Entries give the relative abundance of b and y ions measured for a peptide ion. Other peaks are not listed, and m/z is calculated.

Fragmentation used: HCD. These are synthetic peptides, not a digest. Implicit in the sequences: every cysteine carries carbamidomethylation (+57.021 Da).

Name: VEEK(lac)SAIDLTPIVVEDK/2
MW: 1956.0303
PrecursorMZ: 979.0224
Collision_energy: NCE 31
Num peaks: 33
147.113 19 y1
229.118 56 b2
262.140 30 y2
358.161 27 b3
391.182 26 y3
490.251 65 y4
558.277 23 b4
564.811 1 y10++
579.798 1 b10++
589.319 42 y5
621.353 3 y11++
645.309 10 b5
684.866 1 b12++
700.388 4 y13++
702.403 6 y6
716.346 18 b6
799.456 100 y7
800.446 27 y14++
829.430 11 b7
900.504 43 y8
905.970 1 b16++
929.488 1 y16++
944.457 3 b8
1013.588 30 y9
1057.541 7 b9
1128.615 95 y10
1241.699 48 y11
1312.736 33 y12
1368.726 1 b12
1399.768 54 y13
1467.794 1 b13
1566.863 1 b14
1599.884 4 y14

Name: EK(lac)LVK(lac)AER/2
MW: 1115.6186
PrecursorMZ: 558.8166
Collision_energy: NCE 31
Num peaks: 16
175.119 42 y1
288.161 2 y4++
304.162 10 y2
330.166 25 b2
337.695 4 y5++
371.721 1 b5++
375.199 41 y3
394.237 8 y6++
443.250 9 b3
494.295 4 y7++
575.315 75 y4
674.383 68 y5
742.435 1 b5
787.467 100 y6
942.514 1 b7
987.583 2 y7

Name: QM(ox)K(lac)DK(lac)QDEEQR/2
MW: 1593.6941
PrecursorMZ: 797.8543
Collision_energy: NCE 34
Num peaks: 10
175.119 76 y1
276.101 31 b2
303.178 66 y2
432.220 34 y3
561.263 67 y4
676.290 60 y5
804.348 53 y6
1004.464 79 y7
1119.491 100 y8
1319.607 69 y9

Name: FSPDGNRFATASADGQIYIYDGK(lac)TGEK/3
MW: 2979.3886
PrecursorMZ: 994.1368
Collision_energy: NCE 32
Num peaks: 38
147.113 11 y1
235.108 26 b2
333.177 21 y3
346.185 2 y6++
434.225 39 y4
447.187 4 b4
485.230 1 y8++
541.772 2 y9++
582.775 1 b11++
626.291 8 b12++
634.341 12 y5
691.362 41 y6
719.323 4 b14++
747.834 8 b15++
806.389 39 y7
811.863 17 b16++
865.418 8 y15++
868.405 7 b17++
921.421 6 b8
969.452 100 y8
992.458 17 b9
1006.479 3 b19++
1082.536 48 y9
1093.506 15 b10
1145.524 2 b21++
1164.543 15 b11
1182.079 2 y21++
1239.101 1 y22++
1245.600 66 y10
1251.575 2 b12
1267.612 7 y23++
1322.612 6 b13
1358.684 9 y11
1437.639 5 b14
1494.661 5 b15
1622.719 16 b16
1658.791 1 y14
1735.803 5 b17

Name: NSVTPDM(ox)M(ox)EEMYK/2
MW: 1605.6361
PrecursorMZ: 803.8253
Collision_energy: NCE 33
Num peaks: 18
147.113 22 y1
202.082 74 b2
301.151 100 b3
310.176 19 y2
402.198 36 b4
441.217 13 y3
554.703 2 y8++
570.259 13 y4
603.230 77 y9++
653.754 22 y10++
699.302 9 y5
761.313 6 b7
846.337 8 y6
993.373 17 y7
1108.400 17 y8
1205.452 96 y9
1306.500 41 y10
1405.568 6 y11

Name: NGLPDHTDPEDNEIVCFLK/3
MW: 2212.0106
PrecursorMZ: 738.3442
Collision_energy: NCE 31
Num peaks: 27
147.113 71 y1
172.072 100 b2
204.136 10 y3++
260.197 14 y2
285.156 77 b3
333.686 1 y5++
368.175 11 b7++
474.215 4 b9++
538.736 1 b10++
567.296 30 y4
666.364 81 y5
682.332 8 y11++
717.792 5 b13++
735.342 3 b7
779.448 18 y6
850.369 18 b8
908.491 5 y7
916.412 10 y15++
1022.534 9 y8
1033.960 2 b18++
1049.991 9 y18++
1076.464 3 b10
1137.561 12 y9
1191.491 5 b11
1305.534 1 b12
1363.656 13 y11
1579.731 5 y13

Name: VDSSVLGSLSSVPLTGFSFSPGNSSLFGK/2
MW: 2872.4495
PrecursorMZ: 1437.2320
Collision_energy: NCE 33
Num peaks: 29
147.113 2 y1
204.134 8 y2
215.103 5 b2
302.135 4 b3
351.203 15 y3
389.167 15 b4
464.287 7 y4
488.235 11 b5
551.319 8 y5
601.319 7 b6
638.351 7 y6
658.341 3 b7
745.373 6 b8
752.394 5 y7
809.415 7 y8
858.457 7 b9
906.468 100 y9
945.489 3 b10
993.500 37 y10
1140.568 10 y11
1227.600 17 y12
1374.669 7 y13
1431.690 13 y14
1532.738 9 y15
1645.822 2 y16
1646.864 2 b17
1742.875 54 y17
1841.943 3 y18
1928.975 3 y19

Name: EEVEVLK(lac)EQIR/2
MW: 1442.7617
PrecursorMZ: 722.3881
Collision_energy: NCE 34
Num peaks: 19
175.119 26 y1
259.092 48 b2
288.203 7 y2
358.161 14 b3
373.214 1 y5++
416.262 13 y3
429.756 4 y6++
479.290 1 y7++
487.203 12 b4
545.304 35 y4
586.272 3 b5
699.356 2 b6
745.420 69 y5
858.504 100 y6
899.472 1 b7
957.573 60 y7
1086.615 64 y8
1185.684 23 y9
1314.726 5 y10